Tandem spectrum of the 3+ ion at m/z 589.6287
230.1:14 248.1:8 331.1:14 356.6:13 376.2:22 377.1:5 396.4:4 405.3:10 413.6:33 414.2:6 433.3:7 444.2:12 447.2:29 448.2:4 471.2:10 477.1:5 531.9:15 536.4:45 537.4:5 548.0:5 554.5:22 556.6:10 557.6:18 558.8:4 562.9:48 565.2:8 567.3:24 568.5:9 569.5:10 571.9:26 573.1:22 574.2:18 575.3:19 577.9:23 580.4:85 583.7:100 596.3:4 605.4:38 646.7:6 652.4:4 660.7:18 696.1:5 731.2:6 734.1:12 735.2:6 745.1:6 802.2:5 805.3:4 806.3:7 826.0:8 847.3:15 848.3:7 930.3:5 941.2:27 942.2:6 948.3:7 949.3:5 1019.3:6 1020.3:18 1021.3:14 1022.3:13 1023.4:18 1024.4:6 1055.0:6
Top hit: (+229.16)-C(+57.02)C(+57.02)LYNN(+0.98)HQAK(+229.16)
Estimated probability: 0.80
Runners-up: (+229.16)-C(+57.02)C(+57.02)LYN(+0.98)NHQAK(+229.16) (0.15)
The doubt is over which residue is modified.
Protein: N-alpha-acetyltransferase 35, NatC auxiliary subunit (Naa35, Q6PHQ8); Protein's organism: Mus musculus; Observed mass: 1765.864 Da
Fragment assignments for the first candidate:
356.6,y4²⁺
376.2,y1
377.1,y1 isotope
414.2,y5²⁺
447.2,y2
448.2,y2 isotope
471.2,y6²⁺ or b5²⁺
575.3,y3
583.7,precursor-H2O³⁺
660.7,b8²⁺

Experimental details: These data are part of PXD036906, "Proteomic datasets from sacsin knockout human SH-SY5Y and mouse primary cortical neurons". Source organism: Mus musculus. Proteolysis was carried out with trypsin. The peptide ions were fragmented by CID. Fragment masses are of low resolution, good to about 0.5 m/z.